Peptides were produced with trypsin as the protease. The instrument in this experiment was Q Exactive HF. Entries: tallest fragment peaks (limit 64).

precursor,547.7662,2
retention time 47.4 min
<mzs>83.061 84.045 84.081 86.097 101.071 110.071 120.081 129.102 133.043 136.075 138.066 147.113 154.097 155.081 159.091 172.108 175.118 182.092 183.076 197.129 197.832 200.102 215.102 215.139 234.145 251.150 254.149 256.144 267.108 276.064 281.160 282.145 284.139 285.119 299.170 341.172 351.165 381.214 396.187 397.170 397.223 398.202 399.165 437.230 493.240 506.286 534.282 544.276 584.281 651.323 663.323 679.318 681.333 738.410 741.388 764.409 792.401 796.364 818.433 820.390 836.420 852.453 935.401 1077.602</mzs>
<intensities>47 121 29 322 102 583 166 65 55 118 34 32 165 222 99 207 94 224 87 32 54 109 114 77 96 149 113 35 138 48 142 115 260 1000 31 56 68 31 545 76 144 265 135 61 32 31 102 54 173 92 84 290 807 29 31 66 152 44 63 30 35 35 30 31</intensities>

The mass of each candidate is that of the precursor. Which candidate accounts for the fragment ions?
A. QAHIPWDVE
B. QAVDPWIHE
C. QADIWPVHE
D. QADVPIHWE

B, sequence QAVDPWIHE. Matches among the b and y ions: 1 for A, 8 for B, 2 for C and 4 for D.

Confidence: 99%
Annotated peaks:
| m/z | ion |
|---|---|
| 84.05 | imm E-H2O |
| 86.10 | imm L/I |
| 101.07 | a1 |
| 110.07 | imm H |
| 159.09 | imm W |
| 172.11 | a2 |
| 182.09 | b2-H2O |
| 183.08 | b2-NH3 |
| 200.10 | b2 |
| 215.10 | int. VD |
| 251.15 | int. IH |
| 256.14 | int. PW-CO |
| 267.11 | y2-H2O |
| 281.16 | b3-H2O |
| 282.15 | b3-NH3 |
| 284.14 | int. PW |
| 285.12 | y2 |
| 299.17 | b3 |
| 341.17 | y5++ |
| 396.19 | b4-H2O |
| 397.17 | b4-NH3 |
| 397.22 | int. PWI |
| 398.20 | y3 |
| 399.17 | int. DPW |
| 437.23 | int. WIH |
| 493.24 | b5-H2O |
| 534.28 | int. PWIH |
| 584.28 | y4 |
| 663.32 | y5-H2O |
| 679.32 | b6-H2O |
| 681.33 | y5 |
| 792.40 | b7-H2O |
| 796.36 | y6 |